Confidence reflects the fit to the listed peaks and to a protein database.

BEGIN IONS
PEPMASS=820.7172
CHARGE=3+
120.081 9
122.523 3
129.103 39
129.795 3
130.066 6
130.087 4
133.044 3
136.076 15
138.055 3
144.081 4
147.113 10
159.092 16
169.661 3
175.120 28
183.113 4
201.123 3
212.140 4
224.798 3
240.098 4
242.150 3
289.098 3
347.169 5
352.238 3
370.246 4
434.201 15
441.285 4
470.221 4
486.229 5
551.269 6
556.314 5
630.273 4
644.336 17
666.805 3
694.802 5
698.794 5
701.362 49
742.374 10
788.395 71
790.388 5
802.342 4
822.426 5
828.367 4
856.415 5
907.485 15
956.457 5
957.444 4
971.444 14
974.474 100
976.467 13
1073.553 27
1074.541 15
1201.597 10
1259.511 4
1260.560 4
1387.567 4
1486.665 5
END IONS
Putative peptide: KIQAN[+0.9840]GENDC[+57.0215]QQVWSGPLSGDR 0.98
Theoretical neutral mass: 2459.1136 Da | Share of listed intensity explained: 68% | Bonds covered: 16 of 21 | Order not shown by the fragments: K1-Q3, G6-E7, C10-Q11, G20-D21
Fragment ions: [(974.474, "y9+"), (788.395, "y8+"), (701.362, "y7+"), (175.120, "y1+"), (1073.553, "y10+"), (644.336, "y6+"), (159.092, "imm. W"), (434.201, "y4+"), (971.444, "b9+"), (1201.597, "y11+"), (742.374, "b7+"), (856.415, "b8+"), (556.314, "b5+"), (347.169, "y3+"), (1486.665, "b13+"), (486.229, "b9++"), (956.457, "y9-H2O+"), (441.285, "b4+"), (183.113, "int(LS-H2O)"), (370.246, "b3+"), (957.444, "b17++"), (630.273, "b11++"), (212.140, "b4-H2O++"), (828.367, "b14-NH3++"), (201.123, "int(LS)"), (352.238, "b3-H2O+"), (242.150, "int(IQ)"), (133.044, "imm. C(cam)"), (289.098, "int(C[+57.0215]Q)")]

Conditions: Derived from Arabidopsis thaliana. Sample conditions: strain: Col-0; genotype: wild type; material: seedlings (cotyledons); treatment: none (no lincomycin); time: 6 days after sowing; extract: soluble protein fraction. Proteins were cut into peptides with trypsin. Instrument = Q Exactive.